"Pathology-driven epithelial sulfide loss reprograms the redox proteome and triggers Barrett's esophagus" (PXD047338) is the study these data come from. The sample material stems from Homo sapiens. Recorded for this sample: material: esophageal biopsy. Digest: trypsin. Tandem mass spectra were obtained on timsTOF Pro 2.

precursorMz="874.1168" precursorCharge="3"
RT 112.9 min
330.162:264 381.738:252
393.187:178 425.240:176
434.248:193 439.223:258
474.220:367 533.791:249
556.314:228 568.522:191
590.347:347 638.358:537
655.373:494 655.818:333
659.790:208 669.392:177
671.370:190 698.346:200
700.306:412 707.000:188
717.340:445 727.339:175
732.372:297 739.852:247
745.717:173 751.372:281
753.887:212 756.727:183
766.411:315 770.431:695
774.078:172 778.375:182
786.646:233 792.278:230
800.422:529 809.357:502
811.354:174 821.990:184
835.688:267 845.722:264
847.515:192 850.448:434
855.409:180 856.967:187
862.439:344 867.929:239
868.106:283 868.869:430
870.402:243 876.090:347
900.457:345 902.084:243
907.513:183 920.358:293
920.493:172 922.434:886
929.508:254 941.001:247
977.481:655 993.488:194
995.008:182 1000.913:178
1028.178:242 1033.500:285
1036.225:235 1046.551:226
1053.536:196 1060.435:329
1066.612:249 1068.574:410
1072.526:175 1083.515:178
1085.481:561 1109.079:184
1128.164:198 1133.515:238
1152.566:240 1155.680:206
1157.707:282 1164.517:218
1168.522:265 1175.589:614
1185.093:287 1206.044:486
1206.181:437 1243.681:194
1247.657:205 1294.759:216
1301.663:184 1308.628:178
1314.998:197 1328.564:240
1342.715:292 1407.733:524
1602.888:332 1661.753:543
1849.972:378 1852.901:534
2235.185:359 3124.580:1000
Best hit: TKVQDVVPQALLDQYLSM[Oxidation]TDPSR [fairly confident, 90%]
Formula: C113H186N30O39S
Precursor mass error: +2.7 ppm
Share of listed intensity explained: 20%
Bonds covered: 10 of 22
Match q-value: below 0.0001
From protein: Serine/threonine-protein phosphatase 4 regulatory subunit 1 (PPP4R1, Q8TF05)
Residues: 611-633
Organism: Homo sapiens
Neutral mass: 2619.329 Da
Matched peaks: 425.240: b8-18^2; 434.248: b8^2; 474.220: y4; 533.791: b10^2; 590.347: b11^2; 638.358: b12-17^2; 671.370: b6; 770.431: b7; 809.357: y7; 850.448: b8-17; 868.106: precursor-18^3; 922.434: y8; 941.001: b17-18^2; 1085.481: y9; 1328.564: y11